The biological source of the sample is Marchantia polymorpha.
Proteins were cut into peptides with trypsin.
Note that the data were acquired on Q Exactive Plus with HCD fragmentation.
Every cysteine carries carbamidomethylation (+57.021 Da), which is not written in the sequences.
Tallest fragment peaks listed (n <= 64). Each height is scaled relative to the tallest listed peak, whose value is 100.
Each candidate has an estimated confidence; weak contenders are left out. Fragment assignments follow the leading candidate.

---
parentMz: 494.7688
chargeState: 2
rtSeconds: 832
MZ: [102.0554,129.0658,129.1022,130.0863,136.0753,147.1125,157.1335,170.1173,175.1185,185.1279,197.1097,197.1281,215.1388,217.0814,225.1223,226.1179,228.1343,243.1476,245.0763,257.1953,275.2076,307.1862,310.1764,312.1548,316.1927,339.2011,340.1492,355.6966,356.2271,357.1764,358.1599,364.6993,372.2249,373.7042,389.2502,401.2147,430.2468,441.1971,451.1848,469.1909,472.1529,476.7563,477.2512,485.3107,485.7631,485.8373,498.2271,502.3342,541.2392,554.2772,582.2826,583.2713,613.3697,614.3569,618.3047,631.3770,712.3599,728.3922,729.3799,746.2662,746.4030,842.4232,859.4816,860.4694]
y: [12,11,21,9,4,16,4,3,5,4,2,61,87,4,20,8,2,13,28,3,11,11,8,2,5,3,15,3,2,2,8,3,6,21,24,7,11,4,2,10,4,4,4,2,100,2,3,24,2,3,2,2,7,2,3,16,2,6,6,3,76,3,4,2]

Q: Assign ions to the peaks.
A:
y1 +K	147.11
y2 +K	275.21
y3 +N	389.25
y4 +I	502.33
y5 +E	631.38
y5 2+	316.19
y6 +D	746.40
y6 2+	373.70
y7 +I	859.48
y7 2+	430.25
b3 +EID	358.16
b7	842.42
y1-H2O	129.10
y1-NH3	130.09
y2-H2O	257.20
y3-NH3	372.22
y4-NH3	485.31
y5-H2O	613.37
y5-H2O 2+	307.19
y6-H2O	728.39
y6-NH3	729.38
y6-H2O 2+	364.70
b2-H2O	225.12
b3-H2O	340.15
b4-H2O	469.19
a1	102.06
a2	215.14
precursor-H2O 2+	485.76
internal-DE-CO	217.08
internal-IN	228.13
internal-DE	245.08
internal-INK	356.23
internal-EIN	357.18

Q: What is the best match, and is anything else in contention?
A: EIDEINKK
ID confidence: firm

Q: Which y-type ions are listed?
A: y1, y2, y3, y4, y5, y6 and y7.

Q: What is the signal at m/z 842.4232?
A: m/z: 842.4232 | Ion: b7 | Description: the first 7 residues (EIDEINK), charge 1+

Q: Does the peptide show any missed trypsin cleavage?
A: 1 found, after K7.

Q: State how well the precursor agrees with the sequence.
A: Theoretical m/z = 494.7691, thus error = -0.6 ppm.